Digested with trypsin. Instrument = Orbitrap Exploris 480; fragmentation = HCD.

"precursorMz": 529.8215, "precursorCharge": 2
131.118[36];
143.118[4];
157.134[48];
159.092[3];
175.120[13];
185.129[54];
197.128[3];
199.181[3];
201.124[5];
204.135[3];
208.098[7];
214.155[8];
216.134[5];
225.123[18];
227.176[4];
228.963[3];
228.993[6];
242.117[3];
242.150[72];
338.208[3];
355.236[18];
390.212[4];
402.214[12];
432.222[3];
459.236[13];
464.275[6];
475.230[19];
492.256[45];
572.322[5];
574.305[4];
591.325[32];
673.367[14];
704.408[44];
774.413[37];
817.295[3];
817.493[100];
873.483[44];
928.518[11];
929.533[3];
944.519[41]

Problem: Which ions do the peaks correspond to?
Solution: y1 +R 175.120; y4 +PGY 492.256; y5 +V 591.325; y6 +I 704.408; y7 +L 817.493; b2 +LQ 242.150; b3 +L 355.236; y4-NH3 475.230; y5-NH3 574.305; y8-NH3 928.518; b2-NH3 225.123; b3-NH3 338.208; a2 214.155; VP internal 197.128; LI-CO internal 199.181; LI internal 227.176

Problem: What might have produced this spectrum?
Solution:
1. LQLIVPGYR - 0.99

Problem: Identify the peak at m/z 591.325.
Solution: m/z 591.325 is y5: the last 5 residues (VPGYR), charge 1+.